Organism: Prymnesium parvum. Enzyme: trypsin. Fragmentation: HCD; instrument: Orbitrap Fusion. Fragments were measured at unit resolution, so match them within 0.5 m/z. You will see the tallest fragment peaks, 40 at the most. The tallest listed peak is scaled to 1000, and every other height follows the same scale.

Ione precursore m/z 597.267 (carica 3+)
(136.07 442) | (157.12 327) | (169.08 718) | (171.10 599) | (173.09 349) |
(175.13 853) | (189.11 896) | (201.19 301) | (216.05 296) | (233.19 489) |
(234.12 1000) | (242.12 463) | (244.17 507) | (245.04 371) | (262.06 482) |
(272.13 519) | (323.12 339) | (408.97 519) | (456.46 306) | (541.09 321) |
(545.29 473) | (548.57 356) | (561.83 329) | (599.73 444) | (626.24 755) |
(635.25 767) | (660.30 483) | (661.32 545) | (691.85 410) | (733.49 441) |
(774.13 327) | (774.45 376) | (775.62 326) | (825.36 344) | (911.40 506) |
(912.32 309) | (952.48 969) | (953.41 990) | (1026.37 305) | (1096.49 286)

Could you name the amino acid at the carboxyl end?
R, arginine.

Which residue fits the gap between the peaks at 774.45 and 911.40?
For a gap of 136.95, the match is histidine (H), with residue mass 137.06.

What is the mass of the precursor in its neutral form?
Evaluating 3 × (m/z − 1.00728) gives 1788.779 Da.

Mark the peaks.
y1 175.13 | y5 545.29 | y6 660.30 | y7 774.45 | y8 911.40 | y8(2+) 456.46 | y10 1096.49 | y10(2+) 548.57 | y11(2+) 599.73 | y12(2+) 635.25 | b2 262.06 | y1-H2O 157.12 | a2 234.12 | y8 13C 912.32

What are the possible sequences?
C(+57.02)TM(+15.99)IATGQHNDAVAER (prob. 99%)

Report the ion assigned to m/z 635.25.
The signal at m/z 635.25 is annotated y12(2+): the last 12 residues (ATGQHNDAVAER), charge 2+.

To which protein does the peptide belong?
Uncharacterized protein (AB1Y20_020727, A0AB34JUF9), residues 354 to 369.

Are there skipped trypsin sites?
Missed cleavages: none.